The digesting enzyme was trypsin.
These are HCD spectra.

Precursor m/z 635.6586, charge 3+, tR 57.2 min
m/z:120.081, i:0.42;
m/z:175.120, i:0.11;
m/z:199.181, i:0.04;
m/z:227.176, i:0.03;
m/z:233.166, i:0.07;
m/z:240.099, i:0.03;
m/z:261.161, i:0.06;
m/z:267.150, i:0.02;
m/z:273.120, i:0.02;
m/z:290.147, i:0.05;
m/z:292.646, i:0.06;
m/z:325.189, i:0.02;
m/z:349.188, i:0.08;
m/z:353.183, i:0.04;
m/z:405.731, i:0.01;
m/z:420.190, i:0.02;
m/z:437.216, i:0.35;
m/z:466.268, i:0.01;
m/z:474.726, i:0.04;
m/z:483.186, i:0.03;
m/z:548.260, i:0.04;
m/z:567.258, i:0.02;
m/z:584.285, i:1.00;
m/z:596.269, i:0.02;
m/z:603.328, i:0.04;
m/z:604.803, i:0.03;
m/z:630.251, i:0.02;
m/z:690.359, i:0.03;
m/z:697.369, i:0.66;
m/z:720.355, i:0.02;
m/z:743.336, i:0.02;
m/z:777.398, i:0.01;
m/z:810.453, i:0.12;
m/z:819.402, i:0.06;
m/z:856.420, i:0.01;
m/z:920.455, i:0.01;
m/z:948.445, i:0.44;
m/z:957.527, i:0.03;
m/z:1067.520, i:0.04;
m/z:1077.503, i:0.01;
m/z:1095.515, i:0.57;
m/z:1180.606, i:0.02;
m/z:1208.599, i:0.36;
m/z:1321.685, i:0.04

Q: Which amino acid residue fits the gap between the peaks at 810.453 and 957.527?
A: Delta = 147.074; match: phenylalanine (F) (residue mass 147.068).

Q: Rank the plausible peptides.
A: [-17.0265]-QQILHSEEFLIFFDR, probability 99%

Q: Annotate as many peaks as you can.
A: 120.081 -> F immonium | 175.120 -> y1 | 199.181 -> internal-IL-CO | 227.176 -> internal-IL | 233.166 -> internal-FL-CO | 240.099 -> b2 | 261.161 -> internal-FL | 273.120 -> y2-NH3 | 290.147 -> y2 | 292.646 -> y4^2+ | 325.189 -> a3 | 349.188 -> y5^2+ | 353.183 -> b3 | 405.731 -> y6^2+ | 420.190 -> y3-NH3 | 437.216 -> y3 | 466.268 -> b4 | 474.726 -> b8^2+ | 483.186 -> internal-HSEE | 548.260 -> b9^2+ | 567.258 -> y4-NH3 | 584.285 -> y4 | 603.328 -> b5 | 604.803 -> b10^2+ | 690.359 -> b6 | 697.369 -> y5 | 720.355 -> y11^2+ | 810.453 -> y6 | 819.402 -> b7 | 920.455 -> a8 | 948.445 -> b8 | 957.527 -> y7 | 1067.520 -> a9 | 1077.503 -> b9-H2O | 1095.515 -> b9 | 1180.606 -> a10 | 1208.599 -> b10 | 1321.685 -> b11

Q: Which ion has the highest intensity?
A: The peak at m/z 584.285 comes from y4, that is, the last 4 residues (FFDR), charge 1+.

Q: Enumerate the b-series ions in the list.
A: b2, b3, b4, b5, b6, b7, b8, b9, b10 and b11.

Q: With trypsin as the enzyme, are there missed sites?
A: Zero.